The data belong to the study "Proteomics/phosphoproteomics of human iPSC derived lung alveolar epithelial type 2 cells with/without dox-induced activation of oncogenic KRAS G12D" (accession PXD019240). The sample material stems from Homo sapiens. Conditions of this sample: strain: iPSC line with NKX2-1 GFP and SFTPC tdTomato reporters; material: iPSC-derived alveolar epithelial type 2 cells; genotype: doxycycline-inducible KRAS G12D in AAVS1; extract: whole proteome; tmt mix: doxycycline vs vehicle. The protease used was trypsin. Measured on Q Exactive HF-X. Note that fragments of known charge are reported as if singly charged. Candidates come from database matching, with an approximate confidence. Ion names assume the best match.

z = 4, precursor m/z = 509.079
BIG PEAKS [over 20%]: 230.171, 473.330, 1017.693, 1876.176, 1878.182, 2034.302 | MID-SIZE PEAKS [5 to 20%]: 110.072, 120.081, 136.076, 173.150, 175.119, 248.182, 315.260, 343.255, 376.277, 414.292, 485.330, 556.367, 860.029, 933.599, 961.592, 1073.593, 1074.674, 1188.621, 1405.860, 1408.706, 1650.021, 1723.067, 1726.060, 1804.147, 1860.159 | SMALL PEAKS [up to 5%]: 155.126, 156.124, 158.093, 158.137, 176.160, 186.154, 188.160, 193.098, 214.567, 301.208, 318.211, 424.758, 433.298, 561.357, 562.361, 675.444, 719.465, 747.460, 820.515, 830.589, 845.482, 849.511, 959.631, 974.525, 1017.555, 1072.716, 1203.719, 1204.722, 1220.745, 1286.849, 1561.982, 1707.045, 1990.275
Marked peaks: tag ion at 230.171 | y2 at 473.330 | y1 at 376.277 | b4 at 961.592 | a4 at 933.599 | b5 at 1074.674 | y3 at 830.589 | a3 at 820.515 | y4 at 959.631 | y5 at 1072.716 | a2 at 719.465 | b2 at 747.460 | b3^2+ at 424.758 | y7 at 1286.849 | b6 at 1203.719
ID: [TMT6plex]-C[Carbamidomethyl]K[TMT6plex]TLLEK[TMT6plex]PK[TMT6plex] (90%)
Calculated mass: 2032.2890 Da
Intensity explained: 23%
Bonds covered: 7 of 8
Precursor neutral mass: 2032.287 Da